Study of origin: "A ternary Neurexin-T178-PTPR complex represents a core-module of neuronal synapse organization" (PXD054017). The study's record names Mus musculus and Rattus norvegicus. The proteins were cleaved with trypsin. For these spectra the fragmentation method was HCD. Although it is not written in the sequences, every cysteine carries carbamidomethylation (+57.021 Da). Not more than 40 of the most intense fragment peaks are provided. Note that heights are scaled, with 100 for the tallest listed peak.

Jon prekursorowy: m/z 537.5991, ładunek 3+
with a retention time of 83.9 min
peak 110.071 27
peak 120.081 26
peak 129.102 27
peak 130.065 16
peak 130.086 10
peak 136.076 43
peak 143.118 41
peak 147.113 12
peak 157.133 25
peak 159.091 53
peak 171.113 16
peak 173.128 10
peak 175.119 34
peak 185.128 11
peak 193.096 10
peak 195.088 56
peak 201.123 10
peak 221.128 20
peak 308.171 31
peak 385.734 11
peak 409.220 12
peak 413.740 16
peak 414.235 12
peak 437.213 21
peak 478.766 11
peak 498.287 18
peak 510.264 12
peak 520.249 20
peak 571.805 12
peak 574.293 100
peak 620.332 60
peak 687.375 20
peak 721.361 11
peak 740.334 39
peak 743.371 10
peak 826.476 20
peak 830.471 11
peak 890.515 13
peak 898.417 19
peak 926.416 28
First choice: GEAPLFPQDPAPTDR
Reliability: 0.60
Also possible: DGVYDVPLHNPADAK, probability 0.10
Another sequence also explains some of the peaks.
Identified fragments for the leading candidate: 175.119 (y1), 120.081 (F immonium)